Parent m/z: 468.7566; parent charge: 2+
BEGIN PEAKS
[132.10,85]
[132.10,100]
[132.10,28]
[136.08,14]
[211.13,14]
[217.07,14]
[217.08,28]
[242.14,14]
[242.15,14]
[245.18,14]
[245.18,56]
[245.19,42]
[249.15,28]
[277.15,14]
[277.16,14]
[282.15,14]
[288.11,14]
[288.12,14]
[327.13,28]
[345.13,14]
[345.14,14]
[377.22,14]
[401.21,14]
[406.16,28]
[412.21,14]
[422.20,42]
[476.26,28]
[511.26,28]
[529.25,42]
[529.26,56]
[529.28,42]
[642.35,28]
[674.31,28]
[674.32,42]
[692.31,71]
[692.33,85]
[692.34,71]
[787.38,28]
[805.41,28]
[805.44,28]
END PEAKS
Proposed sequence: TDALGAYLL
Estimated probability: 99%
Calculated monoisotopic mass: 935.4964 Da; Error: +2.4 ppm; Bonds covered: 6 of 8; Precursor neutral mass: 935.499 Da; Order taken from the database: T1-D2, G5-A6
What each peak is: 132.10 [y1], 245.19 [y2], 217.08 [b2], 288.12 [b3], 401.21 [b4], 529.26 [b6], 692.33 [b7], 805.41 [b8], 511.26 [b6-18], 674.32 [b7-18], 242.15 [ALG internal], 136.08 [imm Y]

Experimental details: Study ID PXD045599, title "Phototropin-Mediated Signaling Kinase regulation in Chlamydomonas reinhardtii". organism=Chlamydomonas reinhardtii. Phosphoproteomics of Chlamydomonas reinhardtii wild type and phototropin mutant cells to find kinases in the phototropin signaling pathway. Cells were dark acclimated and then exposed to blue light. Proteolytic enzyme: trypsin. Measurements were performed with TripleTOF 5600 as the instrument.